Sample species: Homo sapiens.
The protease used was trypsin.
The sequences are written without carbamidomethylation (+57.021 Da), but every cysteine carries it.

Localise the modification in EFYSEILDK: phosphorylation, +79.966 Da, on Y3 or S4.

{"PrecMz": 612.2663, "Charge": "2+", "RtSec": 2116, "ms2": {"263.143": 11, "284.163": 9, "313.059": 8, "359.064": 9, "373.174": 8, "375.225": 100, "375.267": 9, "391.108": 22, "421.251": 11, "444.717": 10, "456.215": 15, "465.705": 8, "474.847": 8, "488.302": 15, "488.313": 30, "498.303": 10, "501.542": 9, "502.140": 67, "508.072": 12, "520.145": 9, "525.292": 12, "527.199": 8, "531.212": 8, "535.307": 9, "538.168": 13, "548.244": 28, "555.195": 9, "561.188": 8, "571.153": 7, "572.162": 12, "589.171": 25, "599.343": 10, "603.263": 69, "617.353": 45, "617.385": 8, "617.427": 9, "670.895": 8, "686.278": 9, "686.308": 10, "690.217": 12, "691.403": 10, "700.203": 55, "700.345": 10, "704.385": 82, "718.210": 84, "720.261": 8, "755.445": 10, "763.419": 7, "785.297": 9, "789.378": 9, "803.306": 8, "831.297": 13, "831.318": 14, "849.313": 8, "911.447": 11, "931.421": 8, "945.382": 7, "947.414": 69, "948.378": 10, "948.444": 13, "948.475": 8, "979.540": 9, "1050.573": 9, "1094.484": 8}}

The ion evidence from b3 at 520.145 and y6 at 704.385 matches a modified Y3 and not a modification on S4. The site of modification is Y3; the peptide is EFY[+79.9663]SEILDK.

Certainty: confident
Ion assignments:
  375.225 y3
  488.313 y4
  617.353 y5
  704.385 y6
  947.414 y7
  1094.484 y8
  520.145 b3
  849.313 b6
  599.343 y5-H2O
  502.140 b3-H2O
  589.171 b4-H2O
  718.210 b5-H2O
  831.297 b6-H2O
  603.263 precursor-H2O++
  391.108 FY[+79.9663] internal